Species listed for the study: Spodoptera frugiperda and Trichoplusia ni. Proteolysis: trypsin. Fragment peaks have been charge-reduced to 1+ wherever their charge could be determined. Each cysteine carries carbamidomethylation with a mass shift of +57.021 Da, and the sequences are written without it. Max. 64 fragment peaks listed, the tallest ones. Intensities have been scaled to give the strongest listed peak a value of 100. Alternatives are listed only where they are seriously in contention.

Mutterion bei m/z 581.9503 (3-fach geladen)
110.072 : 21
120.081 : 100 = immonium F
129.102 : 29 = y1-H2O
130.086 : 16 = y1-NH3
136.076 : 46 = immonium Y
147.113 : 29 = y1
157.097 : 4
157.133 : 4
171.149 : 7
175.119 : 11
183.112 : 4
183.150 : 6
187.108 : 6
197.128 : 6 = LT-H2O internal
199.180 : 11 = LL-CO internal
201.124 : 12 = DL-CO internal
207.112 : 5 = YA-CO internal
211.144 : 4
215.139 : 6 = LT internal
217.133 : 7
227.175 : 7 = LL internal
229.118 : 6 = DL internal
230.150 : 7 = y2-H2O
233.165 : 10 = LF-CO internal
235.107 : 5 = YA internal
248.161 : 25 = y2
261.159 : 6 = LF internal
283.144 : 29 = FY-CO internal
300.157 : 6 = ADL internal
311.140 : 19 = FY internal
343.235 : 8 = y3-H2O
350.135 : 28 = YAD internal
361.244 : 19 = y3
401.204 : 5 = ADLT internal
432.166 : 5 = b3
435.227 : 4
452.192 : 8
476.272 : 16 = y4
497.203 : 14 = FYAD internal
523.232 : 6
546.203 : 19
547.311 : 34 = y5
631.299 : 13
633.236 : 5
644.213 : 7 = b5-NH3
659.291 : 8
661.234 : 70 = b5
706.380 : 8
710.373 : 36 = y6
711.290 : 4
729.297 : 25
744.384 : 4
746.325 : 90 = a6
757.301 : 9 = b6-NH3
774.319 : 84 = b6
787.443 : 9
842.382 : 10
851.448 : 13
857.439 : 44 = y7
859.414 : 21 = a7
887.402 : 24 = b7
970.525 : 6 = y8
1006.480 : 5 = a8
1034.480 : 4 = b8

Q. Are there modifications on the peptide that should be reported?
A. No reportable modification.

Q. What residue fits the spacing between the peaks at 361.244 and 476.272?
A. Spacing 115.028 -> aspartate (D), residue mass 115.027.

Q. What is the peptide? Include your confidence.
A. DCRDNLLFYADLTK - 99%